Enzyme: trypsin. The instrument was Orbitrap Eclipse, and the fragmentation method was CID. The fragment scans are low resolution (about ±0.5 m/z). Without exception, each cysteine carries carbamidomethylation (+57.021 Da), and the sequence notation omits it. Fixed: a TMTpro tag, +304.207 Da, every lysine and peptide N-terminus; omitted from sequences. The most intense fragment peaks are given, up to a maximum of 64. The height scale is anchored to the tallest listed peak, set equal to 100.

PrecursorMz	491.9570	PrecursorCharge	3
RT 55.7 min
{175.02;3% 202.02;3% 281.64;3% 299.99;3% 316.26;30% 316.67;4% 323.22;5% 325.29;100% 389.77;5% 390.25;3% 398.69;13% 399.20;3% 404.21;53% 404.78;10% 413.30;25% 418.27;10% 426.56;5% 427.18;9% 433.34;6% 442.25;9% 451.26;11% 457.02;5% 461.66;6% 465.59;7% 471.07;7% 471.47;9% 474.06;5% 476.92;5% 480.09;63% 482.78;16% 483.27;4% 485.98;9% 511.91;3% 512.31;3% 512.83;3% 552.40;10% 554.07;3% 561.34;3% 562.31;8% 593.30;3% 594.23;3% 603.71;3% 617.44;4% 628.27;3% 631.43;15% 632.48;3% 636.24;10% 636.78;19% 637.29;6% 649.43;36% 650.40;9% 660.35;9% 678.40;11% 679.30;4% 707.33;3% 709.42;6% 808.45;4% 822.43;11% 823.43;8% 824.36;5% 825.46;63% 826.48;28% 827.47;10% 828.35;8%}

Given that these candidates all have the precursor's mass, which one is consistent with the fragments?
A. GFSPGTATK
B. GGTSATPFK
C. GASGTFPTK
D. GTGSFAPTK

Candidate C. How many b and y ions match? 3 for A, 4 for B, 8 for C and 5 for D.

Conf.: confident, 98%
Annotated peaks:
325.29: y3^2+
398.69: y4^2+
404.21: b6-18^2+
413.30: b6^2+
451.26: y1
485.98: prec-18^3+
552.40: y2
631.43: y3-18
649.43: y3
650.40: y3 isotope
660.35: b5-18
678.40: b5
679.30: b5 isotope
825.46: b6
826.48: b6 isotope